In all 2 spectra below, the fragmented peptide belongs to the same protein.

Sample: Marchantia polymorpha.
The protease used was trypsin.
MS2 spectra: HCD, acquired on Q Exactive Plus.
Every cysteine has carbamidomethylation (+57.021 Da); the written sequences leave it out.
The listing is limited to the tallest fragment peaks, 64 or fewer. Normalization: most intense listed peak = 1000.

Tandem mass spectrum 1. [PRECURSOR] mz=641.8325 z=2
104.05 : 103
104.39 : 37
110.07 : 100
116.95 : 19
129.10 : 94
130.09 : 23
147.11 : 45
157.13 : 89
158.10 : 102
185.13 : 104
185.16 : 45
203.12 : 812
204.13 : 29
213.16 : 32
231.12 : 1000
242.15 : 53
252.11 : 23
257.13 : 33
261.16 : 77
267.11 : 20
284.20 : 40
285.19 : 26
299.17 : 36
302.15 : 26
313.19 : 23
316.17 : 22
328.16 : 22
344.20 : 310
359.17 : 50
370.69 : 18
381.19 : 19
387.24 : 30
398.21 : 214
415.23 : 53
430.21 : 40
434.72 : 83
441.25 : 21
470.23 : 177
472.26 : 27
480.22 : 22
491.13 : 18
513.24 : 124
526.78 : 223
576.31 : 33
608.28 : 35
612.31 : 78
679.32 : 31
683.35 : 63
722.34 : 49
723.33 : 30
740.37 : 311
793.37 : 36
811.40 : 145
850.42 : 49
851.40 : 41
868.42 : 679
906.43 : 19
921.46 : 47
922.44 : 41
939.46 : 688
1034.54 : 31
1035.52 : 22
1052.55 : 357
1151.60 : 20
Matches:
1) MVIAGAGAVDHNK [0.99]
Matched peaks: 231.12 -> b2, 203.12 -> a2, 939.46 -> y10, 868.42 -> y9, 1052.55 -> y11, 740.37 -> y7, 344.20 -> b3, 526.78 -> y11++, 398.21 -> y3, 470.23 -> y10++, 811.40 -> y8, 513.24 -> y4, 185.13 -> int. IA, 104.05 -> imm M, 110.07 -> imm H, 129.10 -> y1-H2O, 157.13 -> int. IA-CO, 434.72 -> y9++, 612.31 -> y5, 261.16 -> y2, 683.35 -> y6, 242.15 -> int. IAG, 415.23 -> b4, 850.42 -> y9-H2O, 921.46 -> y10-H2O, 147.11 -> y1, 185.16 -> int. VI-CO, 851.40 -> y9-NH3, 922.44 -> y10-NH3, 284.20 -> int. VIA, 576.31 -> y12++, 213.16 -> int. VI, 1034.54 -> y11-H2O, 387.24 -> a4, 723.33 -> y7-NH3, 472.26 -> b5, 313.19 -> int. IAGA, 130.09 -> y1-NH3, 252.11 -> int. HN, 1035.52 -> y11-NH3, 1151.60 -> y12, 381.19 -> y3-NH3, 370.69 -> y7++

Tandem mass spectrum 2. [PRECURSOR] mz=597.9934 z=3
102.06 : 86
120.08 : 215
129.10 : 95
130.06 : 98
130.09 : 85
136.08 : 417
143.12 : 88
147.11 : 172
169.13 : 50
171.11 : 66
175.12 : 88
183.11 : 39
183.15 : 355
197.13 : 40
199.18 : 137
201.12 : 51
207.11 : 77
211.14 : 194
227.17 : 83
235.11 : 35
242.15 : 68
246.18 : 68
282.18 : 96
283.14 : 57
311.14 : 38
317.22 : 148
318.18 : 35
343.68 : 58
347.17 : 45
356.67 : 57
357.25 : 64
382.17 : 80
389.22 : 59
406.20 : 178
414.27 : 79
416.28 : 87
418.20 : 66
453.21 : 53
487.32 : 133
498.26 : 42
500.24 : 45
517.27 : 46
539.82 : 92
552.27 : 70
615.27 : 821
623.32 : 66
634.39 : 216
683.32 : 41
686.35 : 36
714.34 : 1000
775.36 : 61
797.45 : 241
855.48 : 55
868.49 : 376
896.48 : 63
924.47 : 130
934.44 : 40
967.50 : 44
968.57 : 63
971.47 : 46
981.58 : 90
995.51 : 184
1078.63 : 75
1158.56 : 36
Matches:
1) IRDDDVPLAYFAVAVK [0.99]
Matched peaks: 714.34 -> b6, 615.27 -> b5, 136.08 -> imm Y, 868.49 -> y8, 183.15 -> int. PL-CO, 797.45 -> y7, 634.39 -> y6, 120.08 -> imm F, 211.14 -> int. PL, 995.51 -> b9, 406.20 -> b7++, 147.11 -> y1, 317.22 -> y3, 487.32 -> y5, 924.47 -> b8, 282.18 -> int. PLA, 129.10 -> y1-H2O, 539.82 -> y10++, 981.58 -> y9, 143.12 -> int. AV-CO, 416.28 -> y4, 130.09 -> y1-NH3, 382.17 -> int. AYF, 207.11 -> int. AY-CO, 1078.63 -> y10, 242.15 -> int. AVA, 246.18 -> y2, 171.11 -> int. AV, 896.48 -> p++, 389.22 -> int. FAVA, 283.14 -> int. YF-CO, 453.21 -> int. AYFA, 169.13 -> int. VP-CO, 500.24 -> b4, 498.26 -> b9++, 197.13 -> int. VP, 311.14 -> int. YF, 1158.56 -> b10, 686.35 -> a6, 235.11 -> int. AY, 318.18 -> int. FAV

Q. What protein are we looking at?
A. mitochondrial processing peptidase (AXG93_3873s1270, A0A176VI01).

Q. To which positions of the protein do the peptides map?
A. MVIAGAGAVDHNK (240-252), IRDDDVPLAYFAVAVK (289-304).

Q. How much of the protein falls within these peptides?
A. 6% of the sequence (29 out of 492 residues).